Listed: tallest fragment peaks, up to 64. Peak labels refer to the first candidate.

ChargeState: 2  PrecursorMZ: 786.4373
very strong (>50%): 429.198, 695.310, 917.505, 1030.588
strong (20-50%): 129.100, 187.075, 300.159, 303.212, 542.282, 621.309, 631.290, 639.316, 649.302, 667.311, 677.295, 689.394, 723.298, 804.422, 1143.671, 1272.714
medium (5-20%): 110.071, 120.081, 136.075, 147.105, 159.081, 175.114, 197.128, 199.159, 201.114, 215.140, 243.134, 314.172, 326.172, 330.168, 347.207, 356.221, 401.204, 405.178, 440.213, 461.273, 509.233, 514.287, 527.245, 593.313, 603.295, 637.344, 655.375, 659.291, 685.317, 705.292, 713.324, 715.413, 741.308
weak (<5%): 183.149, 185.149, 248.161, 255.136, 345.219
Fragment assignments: [(917.505, "y8"), (1030.588, "y9"), (429.198, "b4"), (1143.671, "y10"), (804.422, "y7"), (303.212, "y2"), (689.394, "y6"), (542.282, "b5"), (300.159, "b3"), (1272.714, "y11"), (243.134, "internal LE"), (356.221, "internal LEL"), (314.172, "internal ALE"), (514.287, "a5"), (330.168, "internal LDT"), (215.140, "internal LE-CO"), (401.204, "a4")]
Sequences that fit:
- DALELILDTGIDKR, near certain
Chemical formula: C68H118N18O24
Error: +2.2 ppm
Share of listed intensity explained: 47%
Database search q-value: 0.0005

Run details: Digest: trypsin.